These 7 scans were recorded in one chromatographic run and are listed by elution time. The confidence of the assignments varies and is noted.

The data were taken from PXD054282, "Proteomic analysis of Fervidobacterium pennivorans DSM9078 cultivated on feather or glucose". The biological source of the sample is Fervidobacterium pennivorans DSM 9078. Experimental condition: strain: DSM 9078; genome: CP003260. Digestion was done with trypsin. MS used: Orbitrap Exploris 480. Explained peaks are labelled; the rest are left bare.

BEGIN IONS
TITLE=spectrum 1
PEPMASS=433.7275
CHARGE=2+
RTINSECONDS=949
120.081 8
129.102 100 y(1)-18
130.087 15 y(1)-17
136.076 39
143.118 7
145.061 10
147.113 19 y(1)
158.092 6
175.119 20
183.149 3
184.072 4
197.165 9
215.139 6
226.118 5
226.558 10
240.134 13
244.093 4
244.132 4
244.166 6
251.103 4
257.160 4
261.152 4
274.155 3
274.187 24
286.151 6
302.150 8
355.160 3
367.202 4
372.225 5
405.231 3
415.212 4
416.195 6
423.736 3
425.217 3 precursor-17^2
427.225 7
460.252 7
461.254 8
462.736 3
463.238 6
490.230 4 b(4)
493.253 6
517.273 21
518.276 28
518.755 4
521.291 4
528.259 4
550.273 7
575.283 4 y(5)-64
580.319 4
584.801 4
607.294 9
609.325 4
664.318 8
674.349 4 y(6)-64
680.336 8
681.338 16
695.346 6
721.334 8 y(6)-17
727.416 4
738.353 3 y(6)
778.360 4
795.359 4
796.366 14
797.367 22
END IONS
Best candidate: KVM(+15.99)DMVK (70%); alternatively KVMDM(+15.99)VK (20%)
The peaks do not settle the modification site.

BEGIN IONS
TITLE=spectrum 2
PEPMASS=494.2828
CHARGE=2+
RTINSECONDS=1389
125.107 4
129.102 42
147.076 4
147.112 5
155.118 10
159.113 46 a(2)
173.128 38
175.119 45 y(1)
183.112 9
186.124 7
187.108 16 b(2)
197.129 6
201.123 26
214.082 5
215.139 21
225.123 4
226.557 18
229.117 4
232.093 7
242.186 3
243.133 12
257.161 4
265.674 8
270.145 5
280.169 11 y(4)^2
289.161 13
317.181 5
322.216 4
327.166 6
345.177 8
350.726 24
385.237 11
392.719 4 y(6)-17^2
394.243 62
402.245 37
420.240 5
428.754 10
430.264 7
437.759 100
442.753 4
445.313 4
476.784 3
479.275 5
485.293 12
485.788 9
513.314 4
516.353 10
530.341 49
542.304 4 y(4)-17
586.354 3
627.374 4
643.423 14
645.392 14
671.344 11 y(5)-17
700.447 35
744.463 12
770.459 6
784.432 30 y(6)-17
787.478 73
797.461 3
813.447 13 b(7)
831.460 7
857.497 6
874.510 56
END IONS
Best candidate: SVLERVER (90%)
PTMs: none; Chemical formula: C41H74N14O14; Cleavages seen: 3 of 7
Further peaks fit a co-eluting peptide: LSSGLKINR/2 at m/z 494.30, with b(2) 201.123, y(2) 289.161, b(4) 345.177, y(3) 402.245, y(4) 530.341, b(6) 586.354, y(5) 643.423, y(6) 700.447, y(7) 787.478, y(8) 874.510

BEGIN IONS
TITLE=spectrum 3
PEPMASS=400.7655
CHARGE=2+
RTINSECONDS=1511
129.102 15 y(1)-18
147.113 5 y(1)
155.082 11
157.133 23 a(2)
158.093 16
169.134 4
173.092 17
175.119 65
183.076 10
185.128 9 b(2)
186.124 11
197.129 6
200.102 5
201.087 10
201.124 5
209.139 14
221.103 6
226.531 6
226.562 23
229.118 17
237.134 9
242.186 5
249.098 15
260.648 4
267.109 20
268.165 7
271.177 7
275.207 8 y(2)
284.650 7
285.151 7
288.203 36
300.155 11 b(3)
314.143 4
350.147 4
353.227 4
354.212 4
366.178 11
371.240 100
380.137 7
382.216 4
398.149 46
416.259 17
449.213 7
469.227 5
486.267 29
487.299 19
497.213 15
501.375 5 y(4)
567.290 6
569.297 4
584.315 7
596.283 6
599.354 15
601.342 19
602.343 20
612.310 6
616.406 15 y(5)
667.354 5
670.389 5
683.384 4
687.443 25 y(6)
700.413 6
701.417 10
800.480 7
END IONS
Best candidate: IADILKK (90%)
PTMs: none; Chemical formula: C37H69N9O10; Cleavages seen: 5 of 6
Further peaks fit a co-eluting peptide: MEHVVNAQLR/3 at m/z 399.54, with y(1) 175.119, y(2) 288.203, b(3) 398.149, y(3) 416.259, y(4) 487.299, b(5) 596.283, y(5) 601.342, y(6) 700.413

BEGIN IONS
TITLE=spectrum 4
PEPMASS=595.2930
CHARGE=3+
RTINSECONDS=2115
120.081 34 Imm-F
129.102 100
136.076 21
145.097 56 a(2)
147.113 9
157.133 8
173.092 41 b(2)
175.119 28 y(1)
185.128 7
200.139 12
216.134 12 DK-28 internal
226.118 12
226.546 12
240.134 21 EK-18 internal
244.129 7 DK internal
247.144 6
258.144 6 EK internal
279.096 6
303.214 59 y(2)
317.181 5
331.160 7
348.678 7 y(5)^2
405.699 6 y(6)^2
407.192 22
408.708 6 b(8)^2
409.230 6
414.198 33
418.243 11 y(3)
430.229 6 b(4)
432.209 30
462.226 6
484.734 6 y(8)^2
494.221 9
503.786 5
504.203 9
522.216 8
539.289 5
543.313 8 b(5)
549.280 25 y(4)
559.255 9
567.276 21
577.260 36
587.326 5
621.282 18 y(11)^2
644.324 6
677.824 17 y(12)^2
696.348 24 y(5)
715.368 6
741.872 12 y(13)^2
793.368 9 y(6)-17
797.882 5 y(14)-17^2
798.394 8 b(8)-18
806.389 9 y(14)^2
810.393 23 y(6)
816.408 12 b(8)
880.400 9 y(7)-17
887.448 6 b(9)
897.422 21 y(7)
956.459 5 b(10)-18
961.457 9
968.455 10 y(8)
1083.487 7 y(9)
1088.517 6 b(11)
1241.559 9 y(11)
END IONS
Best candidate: TAEKLGTDASNFMDKR (99%)
PTMs: none; Chemical formula: C74H122N22O27S; Cleavages seen: 13 of 15

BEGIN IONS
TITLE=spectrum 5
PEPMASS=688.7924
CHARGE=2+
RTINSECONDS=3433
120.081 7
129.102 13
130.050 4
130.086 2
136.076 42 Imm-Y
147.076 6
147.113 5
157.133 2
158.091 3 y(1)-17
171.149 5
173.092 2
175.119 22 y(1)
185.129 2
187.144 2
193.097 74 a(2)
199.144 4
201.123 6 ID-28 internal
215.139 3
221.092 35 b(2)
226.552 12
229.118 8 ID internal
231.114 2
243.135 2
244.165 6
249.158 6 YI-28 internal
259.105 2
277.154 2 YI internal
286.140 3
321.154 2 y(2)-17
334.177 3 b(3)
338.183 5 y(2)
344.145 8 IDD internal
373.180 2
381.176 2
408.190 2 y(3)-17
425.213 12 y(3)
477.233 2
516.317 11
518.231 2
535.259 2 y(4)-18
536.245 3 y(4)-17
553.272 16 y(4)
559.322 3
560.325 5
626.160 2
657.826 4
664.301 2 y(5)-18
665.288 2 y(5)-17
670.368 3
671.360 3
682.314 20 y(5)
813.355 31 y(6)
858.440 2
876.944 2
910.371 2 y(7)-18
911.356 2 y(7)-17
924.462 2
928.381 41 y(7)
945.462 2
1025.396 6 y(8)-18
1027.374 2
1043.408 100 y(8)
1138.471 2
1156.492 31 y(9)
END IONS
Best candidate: GYIDDMEQSYR (99%)
PTMs: none; Chemical formula: C58H85N15O22S; Cleavages seen: 9 of 10

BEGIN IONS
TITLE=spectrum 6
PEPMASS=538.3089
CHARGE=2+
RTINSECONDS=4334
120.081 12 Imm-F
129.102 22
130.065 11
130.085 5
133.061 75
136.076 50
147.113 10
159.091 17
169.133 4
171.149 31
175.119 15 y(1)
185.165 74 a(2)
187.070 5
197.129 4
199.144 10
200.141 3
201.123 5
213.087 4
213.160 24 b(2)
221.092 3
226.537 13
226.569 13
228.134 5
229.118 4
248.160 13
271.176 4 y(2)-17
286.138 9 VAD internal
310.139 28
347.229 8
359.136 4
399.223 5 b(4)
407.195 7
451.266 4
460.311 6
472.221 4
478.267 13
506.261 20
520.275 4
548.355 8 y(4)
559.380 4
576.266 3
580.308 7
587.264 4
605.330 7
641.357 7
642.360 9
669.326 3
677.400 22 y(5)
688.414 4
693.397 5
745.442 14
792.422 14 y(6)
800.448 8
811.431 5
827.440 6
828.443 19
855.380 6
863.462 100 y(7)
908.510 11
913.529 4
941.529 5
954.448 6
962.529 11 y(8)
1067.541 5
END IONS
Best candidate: LVADEFIIR (99%)
PTMs: none; Chemical formula: C50H82N12O14; Cleavages seen: 6 of 8

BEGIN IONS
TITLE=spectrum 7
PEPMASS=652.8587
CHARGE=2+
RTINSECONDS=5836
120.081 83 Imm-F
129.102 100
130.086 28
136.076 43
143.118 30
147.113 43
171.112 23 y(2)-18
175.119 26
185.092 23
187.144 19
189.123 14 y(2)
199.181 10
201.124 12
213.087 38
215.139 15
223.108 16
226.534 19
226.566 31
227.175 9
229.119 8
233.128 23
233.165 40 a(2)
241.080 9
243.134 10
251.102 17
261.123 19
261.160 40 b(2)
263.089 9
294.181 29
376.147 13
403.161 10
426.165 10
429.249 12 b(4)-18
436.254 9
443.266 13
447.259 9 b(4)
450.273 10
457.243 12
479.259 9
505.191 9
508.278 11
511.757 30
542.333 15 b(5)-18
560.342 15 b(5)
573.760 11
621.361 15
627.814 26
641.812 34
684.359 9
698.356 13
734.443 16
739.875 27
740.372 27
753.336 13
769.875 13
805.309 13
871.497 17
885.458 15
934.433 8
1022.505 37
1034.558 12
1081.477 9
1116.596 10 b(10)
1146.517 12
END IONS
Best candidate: IFVSLIEEQGIG (90%)
PTMs: none; Chemical formula: C60H97N13O19; Cleavages seen: 4 of 11